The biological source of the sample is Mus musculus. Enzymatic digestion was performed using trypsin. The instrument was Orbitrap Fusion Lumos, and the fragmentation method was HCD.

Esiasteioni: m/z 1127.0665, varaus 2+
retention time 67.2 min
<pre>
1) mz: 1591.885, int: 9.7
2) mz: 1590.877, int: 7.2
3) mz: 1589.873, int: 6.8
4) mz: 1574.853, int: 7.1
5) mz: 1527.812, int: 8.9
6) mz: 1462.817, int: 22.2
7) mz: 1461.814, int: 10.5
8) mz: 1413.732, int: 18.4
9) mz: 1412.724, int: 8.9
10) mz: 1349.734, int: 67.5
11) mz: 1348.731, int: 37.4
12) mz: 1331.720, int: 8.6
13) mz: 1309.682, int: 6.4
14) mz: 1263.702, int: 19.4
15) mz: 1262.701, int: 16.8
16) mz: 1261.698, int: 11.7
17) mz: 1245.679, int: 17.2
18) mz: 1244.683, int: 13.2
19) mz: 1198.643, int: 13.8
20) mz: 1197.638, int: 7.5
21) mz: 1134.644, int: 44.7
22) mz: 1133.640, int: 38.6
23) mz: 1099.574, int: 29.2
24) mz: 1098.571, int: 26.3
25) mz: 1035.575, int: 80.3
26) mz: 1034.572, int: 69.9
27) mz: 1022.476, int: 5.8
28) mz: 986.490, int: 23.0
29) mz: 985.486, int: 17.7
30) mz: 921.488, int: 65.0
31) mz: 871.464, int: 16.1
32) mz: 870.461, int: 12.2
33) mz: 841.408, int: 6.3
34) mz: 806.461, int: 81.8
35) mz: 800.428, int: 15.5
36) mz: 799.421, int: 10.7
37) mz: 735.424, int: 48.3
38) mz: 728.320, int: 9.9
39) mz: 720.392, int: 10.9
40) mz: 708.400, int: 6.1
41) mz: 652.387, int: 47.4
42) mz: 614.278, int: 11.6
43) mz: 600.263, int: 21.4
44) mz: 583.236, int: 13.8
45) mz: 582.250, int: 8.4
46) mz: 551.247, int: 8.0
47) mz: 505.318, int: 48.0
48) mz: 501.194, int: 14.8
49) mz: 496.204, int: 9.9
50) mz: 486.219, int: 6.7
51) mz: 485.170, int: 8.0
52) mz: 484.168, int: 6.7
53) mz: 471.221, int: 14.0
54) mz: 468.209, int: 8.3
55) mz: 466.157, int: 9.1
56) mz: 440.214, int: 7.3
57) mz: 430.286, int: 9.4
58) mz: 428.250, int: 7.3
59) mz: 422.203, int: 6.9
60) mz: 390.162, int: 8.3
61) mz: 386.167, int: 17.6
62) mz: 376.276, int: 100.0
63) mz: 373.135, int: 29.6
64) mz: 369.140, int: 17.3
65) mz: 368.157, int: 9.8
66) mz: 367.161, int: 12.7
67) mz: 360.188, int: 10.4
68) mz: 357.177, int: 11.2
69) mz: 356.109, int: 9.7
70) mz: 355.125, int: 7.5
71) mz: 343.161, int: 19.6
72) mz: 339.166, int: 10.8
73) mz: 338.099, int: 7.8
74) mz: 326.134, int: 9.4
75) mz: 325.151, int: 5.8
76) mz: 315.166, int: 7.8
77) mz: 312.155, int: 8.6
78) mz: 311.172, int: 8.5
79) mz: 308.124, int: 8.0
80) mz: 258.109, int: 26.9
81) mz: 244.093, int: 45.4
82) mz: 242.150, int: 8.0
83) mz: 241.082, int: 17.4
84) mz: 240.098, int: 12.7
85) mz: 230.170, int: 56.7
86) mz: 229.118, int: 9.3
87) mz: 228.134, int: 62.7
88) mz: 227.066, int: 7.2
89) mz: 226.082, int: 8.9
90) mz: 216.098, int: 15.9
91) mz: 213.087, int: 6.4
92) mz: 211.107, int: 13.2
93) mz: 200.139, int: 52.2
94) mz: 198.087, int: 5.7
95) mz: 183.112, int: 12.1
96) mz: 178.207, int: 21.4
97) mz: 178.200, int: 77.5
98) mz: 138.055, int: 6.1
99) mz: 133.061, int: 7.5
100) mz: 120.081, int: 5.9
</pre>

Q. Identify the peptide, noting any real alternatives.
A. NLDQEQLSQVLDAM[+15.9949]FEK[+229.1629] - 99%

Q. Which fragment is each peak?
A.
ion	m/z
y1+	376.28
y5-CH4SO+	806.46
y7-CH4SO+ M+1	1035.58
y7-CH4SO+	1034.57
y6-CH4SO+	921.49
b2+	228.13
whole tag	230.17
a2+	200.14
y4-CH4SO+	735.42
y2+	505.32
y3+	652.39
y8-CH4SO+ M+1	1134.64
y8-CH4SO+	1133.64
y10-CH4SO+	1348.73
internal DQE	373.14
y7+ M+1	1099.57
y7+	1098.57
b5+	600.26
b3+	343.16
y9-CH4SO+ M+2	1263.70
y6+	985.49
internal QEQ	386.17
y9-CH4SO+ M+1	1262.70
internal DQEQ	501.19
b4+	471.22
b5-NH3+	583.24
b2-NH3+	211.11
y5+	870.46
y9-CH4SO+	1261.70
internal LDQ	357.18
y4+	799.42
y11-CH4SO+	1461.81
b6+	728.32
internal QEQ-H2O	368.16
y12-CH4SO+ M+2	1591.89
b3-NH3+	326.13
y10+	1412.72
b5-H2O+	582.25
a3+	315.17
y8+	1197.64
internal DQE-H2O	355.13
internal LSQV	428.25
y12-CH4SO+ M+1	1590.88
y12-CH4SO+	1589.87
internal LDQE	486.22
b7+	841.41
imm F	120.08
b3-H2O+	325.15

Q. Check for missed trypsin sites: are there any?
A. The peptide contains none.

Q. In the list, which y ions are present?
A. y1, y2, y3, y4, y5, y6, y7, y8 and y10.

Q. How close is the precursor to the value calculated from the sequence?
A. We calculate m/z 1127.0672, so the error is -0.6 ppm.

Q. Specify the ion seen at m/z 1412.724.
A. Peak at m/z 1412.724, assigned y10+: the last 10 residues (SQVLDAMFEK), charge 1+.